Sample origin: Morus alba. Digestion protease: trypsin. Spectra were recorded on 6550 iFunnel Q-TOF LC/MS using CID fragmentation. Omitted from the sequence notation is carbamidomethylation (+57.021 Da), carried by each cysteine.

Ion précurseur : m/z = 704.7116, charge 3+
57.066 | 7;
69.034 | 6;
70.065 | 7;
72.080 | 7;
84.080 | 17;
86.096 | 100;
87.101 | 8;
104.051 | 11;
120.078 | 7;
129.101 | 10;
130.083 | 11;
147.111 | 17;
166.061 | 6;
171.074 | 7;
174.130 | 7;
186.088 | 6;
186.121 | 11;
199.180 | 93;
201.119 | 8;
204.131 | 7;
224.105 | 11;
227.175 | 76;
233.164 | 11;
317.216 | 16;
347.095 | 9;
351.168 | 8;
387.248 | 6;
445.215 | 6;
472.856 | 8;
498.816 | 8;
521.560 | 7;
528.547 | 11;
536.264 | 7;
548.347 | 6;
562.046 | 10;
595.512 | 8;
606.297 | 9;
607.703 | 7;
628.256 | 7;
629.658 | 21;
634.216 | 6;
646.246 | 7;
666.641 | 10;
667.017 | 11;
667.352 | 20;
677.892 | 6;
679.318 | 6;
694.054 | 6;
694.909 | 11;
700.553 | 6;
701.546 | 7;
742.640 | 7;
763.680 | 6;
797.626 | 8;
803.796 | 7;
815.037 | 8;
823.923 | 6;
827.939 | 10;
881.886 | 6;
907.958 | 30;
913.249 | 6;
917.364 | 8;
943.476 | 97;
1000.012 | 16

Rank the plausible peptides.
LLACDWEEVRPDVVILGK
Confidence: very high, 99%
Also possible: none in contention

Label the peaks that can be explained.
y1: 147.111
y2: 204.131
y3: 317.216
y9++: 498.816
y10++: 548.347
y14++: 827.939
y15++: 907.958
y16++: 943.476
y17++: 1000.012
y17+++: 667.017
b2: 227.175
y1-H2O: 129.101
y2-H2O: 186.121
a2: 199.180
P immonium: 70.065
V immonium: 72.080
K-NH3 immonium: 84.080
L/I immonium: 86.096
y17+++ 13C: 667.352